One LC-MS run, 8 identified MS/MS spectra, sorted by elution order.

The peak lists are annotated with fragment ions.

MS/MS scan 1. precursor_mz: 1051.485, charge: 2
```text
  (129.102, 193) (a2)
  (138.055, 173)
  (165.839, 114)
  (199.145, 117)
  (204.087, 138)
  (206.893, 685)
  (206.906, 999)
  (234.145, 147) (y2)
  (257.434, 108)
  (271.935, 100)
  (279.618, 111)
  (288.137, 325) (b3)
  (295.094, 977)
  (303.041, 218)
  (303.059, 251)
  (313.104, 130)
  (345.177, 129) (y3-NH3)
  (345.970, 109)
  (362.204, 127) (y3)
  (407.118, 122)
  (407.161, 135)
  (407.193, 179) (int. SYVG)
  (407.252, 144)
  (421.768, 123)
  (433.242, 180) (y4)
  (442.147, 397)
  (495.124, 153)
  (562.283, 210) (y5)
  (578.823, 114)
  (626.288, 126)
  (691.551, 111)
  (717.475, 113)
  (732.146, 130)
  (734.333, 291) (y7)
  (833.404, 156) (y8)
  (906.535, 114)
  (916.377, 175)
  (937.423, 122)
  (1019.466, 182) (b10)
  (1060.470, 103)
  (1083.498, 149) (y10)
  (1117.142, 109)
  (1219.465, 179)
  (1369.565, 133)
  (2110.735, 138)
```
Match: GVMVGM[Oxidation]GQKDSYVGDEAQSK 85%
Cleavages seen: 8 of 19

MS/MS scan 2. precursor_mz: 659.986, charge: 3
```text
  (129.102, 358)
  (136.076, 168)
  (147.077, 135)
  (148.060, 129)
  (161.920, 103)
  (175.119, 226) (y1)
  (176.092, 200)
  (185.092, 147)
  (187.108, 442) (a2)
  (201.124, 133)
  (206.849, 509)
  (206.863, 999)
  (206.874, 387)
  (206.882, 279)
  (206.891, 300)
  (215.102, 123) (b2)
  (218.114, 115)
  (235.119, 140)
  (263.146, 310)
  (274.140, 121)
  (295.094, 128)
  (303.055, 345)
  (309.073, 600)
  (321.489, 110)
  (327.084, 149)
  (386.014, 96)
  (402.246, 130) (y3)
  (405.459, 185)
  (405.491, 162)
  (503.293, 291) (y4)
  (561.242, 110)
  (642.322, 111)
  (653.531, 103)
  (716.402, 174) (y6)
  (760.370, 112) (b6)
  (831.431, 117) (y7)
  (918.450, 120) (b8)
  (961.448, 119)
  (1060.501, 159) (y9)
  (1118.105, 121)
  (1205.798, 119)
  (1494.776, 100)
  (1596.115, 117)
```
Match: DVQRFNSANDDNVTQVR 99%
Cleavages seen: 8 of 16

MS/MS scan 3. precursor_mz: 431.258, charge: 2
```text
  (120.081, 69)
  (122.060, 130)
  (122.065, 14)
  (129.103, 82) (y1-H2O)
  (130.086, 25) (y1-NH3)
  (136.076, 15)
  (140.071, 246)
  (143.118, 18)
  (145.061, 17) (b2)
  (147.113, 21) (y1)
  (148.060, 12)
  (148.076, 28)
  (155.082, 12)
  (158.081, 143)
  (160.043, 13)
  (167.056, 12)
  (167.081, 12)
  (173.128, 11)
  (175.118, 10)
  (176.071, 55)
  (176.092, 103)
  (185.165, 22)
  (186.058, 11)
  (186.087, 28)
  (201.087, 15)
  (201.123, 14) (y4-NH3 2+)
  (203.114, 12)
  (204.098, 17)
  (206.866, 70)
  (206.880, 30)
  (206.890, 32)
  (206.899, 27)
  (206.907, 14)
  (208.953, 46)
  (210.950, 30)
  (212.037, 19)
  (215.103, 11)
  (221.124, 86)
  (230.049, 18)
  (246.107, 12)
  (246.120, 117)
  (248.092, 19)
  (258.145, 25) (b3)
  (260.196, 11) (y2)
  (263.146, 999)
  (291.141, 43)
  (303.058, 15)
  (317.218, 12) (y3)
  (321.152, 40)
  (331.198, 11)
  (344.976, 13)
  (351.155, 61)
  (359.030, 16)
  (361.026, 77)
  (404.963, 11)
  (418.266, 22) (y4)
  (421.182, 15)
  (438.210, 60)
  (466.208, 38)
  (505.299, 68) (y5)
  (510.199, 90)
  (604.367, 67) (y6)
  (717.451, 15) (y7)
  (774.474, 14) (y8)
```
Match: SGLVSTGLK 90%
Cleavages seen: 8 of 8

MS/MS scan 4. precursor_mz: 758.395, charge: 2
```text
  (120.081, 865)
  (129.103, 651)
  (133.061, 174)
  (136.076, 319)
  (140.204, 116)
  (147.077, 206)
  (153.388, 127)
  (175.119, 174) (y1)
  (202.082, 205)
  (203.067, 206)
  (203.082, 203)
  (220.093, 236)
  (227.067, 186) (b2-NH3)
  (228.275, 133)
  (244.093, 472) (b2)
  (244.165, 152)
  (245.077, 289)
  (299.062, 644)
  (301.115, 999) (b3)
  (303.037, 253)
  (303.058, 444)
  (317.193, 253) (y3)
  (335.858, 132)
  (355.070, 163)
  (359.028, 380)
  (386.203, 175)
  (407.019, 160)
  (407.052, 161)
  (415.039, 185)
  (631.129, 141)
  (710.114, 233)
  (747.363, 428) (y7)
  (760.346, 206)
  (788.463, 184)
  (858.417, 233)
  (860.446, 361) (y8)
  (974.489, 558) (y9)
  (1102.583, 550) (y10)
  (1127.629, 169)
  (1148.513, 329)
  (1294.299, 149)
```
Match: DQGIKNLSVEDAAR 99%
Cleavages seen: 8 of 13

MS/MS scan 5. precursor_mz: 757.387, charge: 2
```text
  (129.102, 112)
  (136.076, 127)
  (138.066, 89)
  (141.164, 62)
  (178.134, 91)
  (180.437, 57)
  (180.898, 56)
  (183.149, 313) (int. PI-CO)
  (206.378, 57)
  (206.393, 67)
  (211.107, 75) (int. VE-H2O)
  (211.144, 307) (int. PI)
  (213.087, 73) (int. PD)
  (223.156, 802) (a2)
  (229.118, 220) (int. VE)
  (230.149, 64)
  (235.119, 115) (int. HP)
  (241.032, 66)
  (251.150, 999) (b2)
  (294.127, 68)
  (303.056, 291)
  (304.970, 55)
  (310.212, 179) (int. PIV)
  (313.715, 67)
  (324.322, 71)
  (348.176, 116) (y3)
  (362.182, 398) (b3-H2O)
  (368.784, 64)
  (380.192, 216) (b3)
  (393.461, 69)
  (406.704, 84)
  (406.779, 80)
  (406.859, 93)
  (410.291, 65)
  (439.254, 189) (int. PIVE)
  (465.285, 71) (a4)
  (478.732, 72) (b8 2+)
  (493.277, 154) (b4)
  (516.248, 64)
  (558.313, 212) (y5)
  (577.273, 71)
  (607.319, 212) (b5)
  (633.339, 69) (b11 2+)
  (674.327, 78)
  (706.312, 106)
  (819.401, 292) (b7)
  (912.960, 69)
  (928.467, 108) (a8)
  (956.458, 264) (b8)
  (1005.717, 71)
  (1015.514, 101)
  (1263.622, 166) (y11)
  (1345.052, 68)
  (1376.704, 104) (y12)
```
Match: HLEINPDHPIVET 99%
Cleavages seen: 9 of 12

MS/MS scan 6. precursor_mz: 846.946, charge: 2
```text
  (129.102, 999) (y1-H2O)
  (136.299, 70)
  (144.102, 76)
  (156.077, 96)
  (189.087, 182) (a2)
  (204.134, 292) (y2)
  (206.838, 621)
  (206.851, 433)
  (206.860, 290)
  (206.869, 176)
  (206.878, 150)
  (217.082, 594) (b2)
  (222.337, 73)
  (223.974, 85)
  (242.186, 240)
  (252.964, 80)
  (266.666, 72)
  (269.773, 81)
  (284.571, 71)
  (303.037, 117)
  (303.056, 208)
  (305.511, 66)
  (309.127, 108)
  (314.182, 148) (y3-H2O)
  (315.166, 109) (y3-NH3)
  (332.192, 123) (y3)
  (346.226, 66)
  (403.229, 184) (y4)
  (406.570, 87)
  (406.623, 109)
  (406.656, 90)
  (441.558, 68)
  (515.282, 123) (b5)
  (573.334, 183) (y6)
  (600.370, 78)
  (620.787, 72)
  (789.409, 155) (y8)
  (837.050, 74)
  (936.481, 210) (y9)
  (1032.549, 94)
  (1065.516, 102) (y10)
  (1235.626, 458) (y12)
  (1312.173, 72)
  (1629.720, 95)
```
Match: SEIKGLEFSEGLAQGK 99%
Cleavages seen: 10 of 15

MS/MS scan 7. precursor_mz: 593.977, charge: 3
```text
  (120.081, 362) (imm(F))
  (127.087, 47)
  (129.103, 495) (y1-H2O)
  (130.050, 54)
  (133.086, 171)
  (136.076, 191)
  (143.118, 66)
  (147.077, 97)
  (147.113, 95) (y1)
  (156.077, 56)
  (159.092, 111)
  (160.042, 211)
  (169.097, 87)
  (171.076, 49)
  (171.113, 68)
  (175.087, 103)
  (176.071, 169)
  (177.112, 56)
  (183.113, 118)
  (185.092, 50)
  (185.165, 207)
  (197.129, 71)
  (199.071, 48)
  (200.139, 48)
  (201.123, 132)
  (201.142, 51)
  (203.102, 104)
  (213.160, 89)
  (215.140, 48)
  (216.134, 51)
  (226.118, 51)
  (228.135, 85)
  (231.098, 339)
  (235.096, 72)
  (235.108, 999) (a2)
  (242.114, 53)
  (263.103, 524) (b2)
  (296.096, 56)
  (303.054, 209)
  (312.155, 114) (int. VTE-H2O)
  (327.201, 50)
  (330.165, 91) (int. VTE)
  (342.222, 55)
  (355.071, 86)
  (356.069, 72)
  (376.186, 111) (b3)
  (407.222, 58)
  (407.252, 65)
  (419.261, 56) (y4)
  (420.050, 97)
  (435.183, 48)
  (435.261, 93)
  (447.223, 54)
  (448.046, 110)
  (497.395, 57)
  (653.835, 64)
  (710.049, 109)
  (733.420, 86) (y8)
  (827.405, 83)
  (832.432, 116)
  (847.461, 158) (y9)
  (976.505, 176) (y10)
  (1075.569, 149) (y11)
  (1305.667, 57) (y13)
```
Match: DFLVTEVENGGSLGSKK 99%
Cleavages seen: 9 of 16

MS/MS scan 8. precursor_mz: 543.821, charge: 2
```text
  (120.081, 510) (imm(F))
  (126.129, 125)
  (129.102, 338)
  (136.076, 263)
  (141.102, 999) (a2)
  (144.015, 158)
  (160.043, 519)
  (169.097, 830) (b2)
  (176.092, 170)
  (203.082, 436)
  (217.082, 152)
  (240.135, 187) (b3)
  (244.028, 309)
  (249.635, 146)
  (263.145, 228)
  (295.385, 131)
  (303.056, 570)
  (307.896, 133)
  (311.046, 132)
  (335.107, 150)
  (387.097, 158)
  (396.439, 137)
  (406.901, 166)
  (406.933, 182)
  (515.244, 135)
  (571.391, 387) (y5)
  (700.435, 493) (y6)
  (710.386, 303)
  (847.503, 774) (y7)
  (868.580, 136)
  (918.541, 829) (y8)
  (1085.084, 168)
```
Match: APAFEGRILL 85%
Cleavages seen: 4 of 9

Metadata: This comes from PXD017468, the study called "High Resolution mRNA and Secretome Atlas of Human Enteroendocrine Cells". The sample was sourced from Homo sapiens. Recorded for this sample: material: organoid conditioned medium; treatment: forskolin; dose: 10 µM; time: 24 h secretion after 5 days differentiation; extract: 10 kDa filtrate, endogenous peptides. Peptides were produced with trypsin as the protease. The measurements used Q Exactive HF as the mass spectrometer and HCD for fragmentation.